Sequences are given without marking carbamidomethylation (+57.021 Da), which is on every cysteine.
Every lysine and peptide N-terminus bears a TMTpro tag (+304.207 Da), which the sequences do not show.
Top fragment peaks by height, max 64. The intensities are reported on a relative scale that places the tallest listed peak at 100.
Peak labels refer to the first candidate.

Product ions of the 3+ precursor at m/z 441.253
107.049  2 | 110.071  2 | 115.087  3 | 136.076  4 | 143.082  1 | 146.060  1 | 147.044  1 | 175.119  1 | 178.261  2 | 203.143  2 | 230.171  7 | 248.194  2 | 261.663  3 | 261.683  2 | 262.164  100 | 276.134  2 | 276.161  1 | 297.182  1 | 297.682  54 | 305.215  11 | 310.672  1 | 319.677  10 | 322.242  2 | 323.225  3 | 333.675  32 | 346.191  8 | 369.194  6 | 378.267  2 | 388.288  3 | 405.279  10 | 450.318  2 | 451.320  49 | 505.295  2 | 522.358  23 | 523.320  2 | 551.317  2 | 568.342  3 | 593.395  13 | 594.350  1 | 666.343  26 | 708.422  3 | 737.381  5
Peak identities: {"y(1)": 175.119, "b(2)": 523.320, "b(3)": 594.350, "whole tag": 305.215}
Match: AFADPEVLR
Confidence in the match: 90%
Alternatives: none close
Calculated monoisotopic mass: 1320.7362 Da
Cleavages seen: 3 of 8
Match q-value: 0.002
Observed mass: 1320.737 Da

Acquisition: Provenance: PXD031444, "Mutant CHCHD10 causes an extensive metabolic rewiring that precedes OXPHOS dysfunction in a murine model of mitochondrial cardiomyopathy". organism=Mus musculus. Sample conditions: material: heart. Digestion enzyme: trypsin. Tandem mass spectra were obtained on Orbitrap Fusion Lumos by means of HCD fragmentation.